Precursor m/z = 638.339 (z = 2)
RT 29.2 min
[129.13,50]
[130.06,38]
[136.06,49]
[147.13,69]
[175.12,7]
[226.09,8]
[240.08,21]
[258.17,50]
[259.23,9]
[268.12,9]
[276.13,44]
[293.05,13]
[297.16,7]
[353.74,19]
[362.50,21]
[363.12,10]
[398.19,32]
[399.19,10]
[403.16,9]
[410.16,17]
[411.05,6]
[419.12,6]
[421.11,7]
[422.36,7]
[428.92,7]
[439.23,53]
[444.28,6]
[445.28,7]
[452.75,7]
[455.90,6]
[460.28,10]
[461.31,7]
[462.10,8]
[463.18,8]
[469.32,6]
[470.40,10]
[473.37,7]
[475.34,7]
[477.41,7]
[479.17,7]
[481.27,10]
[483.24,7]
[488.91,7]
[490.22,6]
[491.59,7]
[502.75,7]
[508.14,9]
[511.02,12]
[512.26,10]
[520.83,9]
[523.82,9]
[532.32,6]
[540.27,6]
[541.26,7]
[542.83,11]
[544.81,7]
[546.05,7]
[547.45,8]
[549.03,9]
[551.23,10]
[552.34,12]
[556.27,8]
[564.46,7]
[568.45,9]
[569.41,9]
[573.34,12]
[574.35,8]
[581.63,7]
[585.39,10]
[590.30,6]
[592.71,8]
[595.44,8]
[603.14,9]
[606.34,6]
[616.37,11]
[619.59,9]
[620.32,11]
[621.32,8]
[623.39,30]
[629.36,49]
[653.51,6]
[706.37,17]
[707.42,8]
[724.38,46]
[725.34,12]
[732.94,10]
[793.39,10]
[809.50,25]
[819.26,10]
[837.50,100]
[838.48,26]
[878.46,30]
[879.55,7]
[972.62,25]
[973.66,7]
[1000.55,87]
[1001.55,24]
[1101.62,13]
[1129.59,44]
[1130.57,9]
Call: [Acetyl]-AQRPQTLYEK (confidence 0.99)
PTMs: acetylation on the N-terminus
Molecular formula: C56H90N16O18
Calculated monoisotopic mass: 1274.6619 Da
Matched intensity: 57%
Cleavages seen: 6 of 9
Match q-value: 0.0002
Protein: 3-isopropylmalate dehydratase large subunit (leuC, A0A7Y7QTC1)
Residues: 2-11
Measured neutral mass: 1274.663 Da
Annotation:
129.13	y1-H2O
136.06	imm Y
147.13	y1
258.17	y2-H2O
276.13	y2
398.19	b3
399.19	b3 isotope
439.23	y3
477.41	b4-H2O
552.34	y4
606.34	b5-NH3
623.39	b5
629.36	prec-H2O++
653.51	y5
706.37	b6-H2O
724.38	b6
725.34	b6 isotope
809.50	a7
837.50	b7
838.48	b7 isotope
878.46	y7
879.55	y7 isotope
1000.55	b8
1001.55	b8 isotope
1101.62	a9
1129.59	b9
1130.57	b9 isotope

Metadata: Species listed for the study: Rhizobium sp. Leaf68 and Sphingomonas sp. Leaf257. Protease for the digest: trypsin. Acquisition details: instrument Orbitrap Fusion, fragmentation HCD. Expect fragment mass errors of up to 0.5 m/z.